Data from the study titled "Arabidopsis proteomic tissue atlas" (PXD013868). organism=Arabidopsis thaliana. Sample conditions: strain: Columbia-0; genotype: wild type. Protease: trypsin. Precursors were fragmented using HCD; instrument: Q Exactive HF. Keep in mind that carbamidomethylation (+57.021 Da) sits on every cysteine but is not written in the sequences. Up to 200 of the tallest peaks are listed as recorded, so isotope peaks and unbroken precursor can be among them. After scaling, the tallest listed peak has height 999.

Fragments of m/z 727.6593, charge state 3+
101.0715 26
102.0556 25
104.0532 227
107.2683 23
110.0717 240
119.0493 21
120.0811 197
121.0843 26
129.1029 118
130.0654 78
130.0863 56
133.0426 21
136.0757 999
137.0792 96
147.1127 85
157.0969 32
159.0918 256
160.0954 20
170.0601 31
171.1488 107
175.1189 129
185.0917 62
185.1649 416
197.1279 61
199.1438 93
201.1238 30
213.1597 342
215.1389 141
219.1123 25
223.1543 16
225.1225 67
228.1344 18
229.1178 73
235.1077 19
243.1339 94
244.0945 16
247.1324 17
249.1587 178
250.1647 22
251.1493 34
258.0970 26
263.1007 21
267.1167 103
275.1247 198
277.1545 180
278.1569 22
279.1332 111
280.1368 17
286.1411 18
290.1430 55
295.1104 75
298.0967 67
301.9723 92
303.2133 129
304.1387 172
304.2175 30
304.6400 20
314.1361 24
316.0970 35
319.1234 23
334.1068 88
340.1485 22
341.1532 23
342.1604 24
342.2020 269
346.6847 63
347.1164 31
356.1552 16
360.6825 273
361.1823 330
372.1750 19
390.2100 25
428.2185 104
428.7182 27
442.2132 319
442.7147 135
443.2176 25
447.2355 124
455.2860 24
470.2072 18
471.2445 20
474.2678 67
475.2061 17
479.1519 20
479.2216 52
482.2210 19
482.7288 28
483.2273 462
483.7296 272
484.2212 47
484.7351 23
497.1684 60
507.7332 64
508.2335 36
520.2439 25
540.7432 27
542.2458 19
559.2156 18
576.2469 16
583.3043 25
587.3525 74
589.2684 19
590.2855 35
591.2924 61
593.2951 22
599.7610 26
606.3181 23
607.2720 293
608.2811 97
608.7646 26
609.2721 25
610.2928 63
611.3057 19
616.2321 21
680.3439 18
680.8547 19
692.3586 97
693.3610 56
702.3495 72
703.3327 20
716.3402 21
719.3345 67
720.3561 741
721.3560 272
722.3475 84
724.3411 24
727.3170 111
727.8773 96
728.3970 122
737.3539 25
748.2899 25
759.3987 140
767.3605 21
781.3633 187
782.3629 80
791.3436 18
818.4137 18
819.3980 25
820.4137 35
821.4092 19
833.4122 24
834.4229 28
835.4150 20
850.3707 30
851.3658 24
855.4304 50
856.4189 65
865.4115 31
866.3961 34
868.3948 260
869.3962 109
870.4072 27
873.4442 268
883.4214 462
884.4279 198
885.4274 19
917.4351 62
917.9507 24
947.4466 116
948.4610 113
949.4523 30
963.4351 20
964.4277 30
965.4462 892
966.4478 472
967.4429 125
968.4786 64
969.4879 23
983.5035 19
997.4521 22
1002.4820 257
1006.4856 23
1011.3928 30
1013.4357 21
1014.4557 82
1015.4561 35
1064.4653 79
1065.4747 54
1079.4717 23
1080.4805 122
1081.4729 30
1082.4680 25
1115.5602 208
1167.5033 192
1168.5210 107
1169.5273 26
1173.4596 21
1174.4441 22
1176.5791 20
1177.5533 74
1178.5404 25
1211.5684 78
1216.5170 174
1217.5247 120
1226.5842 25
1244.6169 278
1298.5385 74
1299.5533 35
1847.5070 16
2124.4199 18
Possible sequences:
1. HHGFQLYMSDPSGNYGGWK	confident
Mods: none | Molecular formula: C99H133N27O28S | Error: +1.2 ppm | Intensity explained: 60% | Bonds covered: 14 of 18 | Taxon: Arabidopsis thaliana | Precursor neutral mass: 2179.956 Da
Fragment matches:
* 136.0757 = imm. Y
* 965.4462 = y9
* 720.3561 = b6
* 966.4478 = y9 iso1
* 483.2273 = y9²⁺
* 883.4214 = b7
* 442.2132 = b7²⁺
* 607.2720 = b5
* 360.6825 = b6²⁺
* 721.3560 = b6 iso1
* 483.7296 = y9²⁺ iso1
* 868.3948 = y8
* 159.0918 = imm. W
* 110.0717 = imm. H
* 104.0532 = imm. M
* 275.1247 = b2
* 884.4279 = b7 iso1
* 120.0811 = imm. F
* 1167.5033 = y11
* 781.3633 = y7
* 277.1545 = int. LY
* 249.1587 = int. LY-CO
* 1216.5170 = b10
* 304.1387 = b5²⁺
* 442.7147 = b7²⁺ iso1
* 967.4429 = y9 iso2
* 447.2355 = y4
* 1080.4805 = y10
* 1217.5247 = b10 iso1
* 129.1029 = y1-H2O
* 869.3962 = y8 iso1
* 267.1167 = int. YM-CO
* 608.2811 = b5 iso1
* 692.3586 = a6
* 137.0792 = imm. Y iso1
* 334.1068 = int. MSD
* 147.1127 = y1
* 1014.4557 = b8
* 782.3629 = y7 iso1
* 295.1104 = int. YM
* 1298.5385 = y12
* 702.3495 = b6-H2O
* 507.7332 = b8²⁺
* 610.2928 = y5
* 185.0917 = int. PS
* 497.1684 = int. YMSD
* 693.3610 = a6 iso1
* 130.0863 = y1-NH3
* 855.4304 = a7
* 508.2335 = b8²⁺ iso1
* 316.0970 = int. MSD-H2O
* 1015.4561 = b8 iso1
* 866.3961 = b7-NH3
* 157.0969 = int. PS-CO
* 865.4115 = b7-H2O
* 870.4072 = y8 iso2
* 540.7432 = y10²⁺
* 608.7646 = b10²⁺
* 599.7610 = b10-H2O²⁺
* 121.0843 = imm. F iso1
* 101.0715 = imm. Q
* 390.2100 = y3
* 443.2176 = b7²⁺ iso2
* 609.2721 = b10²⁺ iso1
* 724.3411 = y6
* 314.1361 = b3-H2O
* 278.1569 = int. LY iso1
* 250.1647 = int. LY-CO iso1
* 160.0954 = imm. W iso1
* 703.3327 = b6-NH3
* 304.6400 = b5²⁺ iso1
* 885.4274 = b7 iso2
* 542.2458 = b9-H2O²⁺
* 589.2684 = b5-H2O
* 247.1324 = a2
* 356.1552 = int. PSGN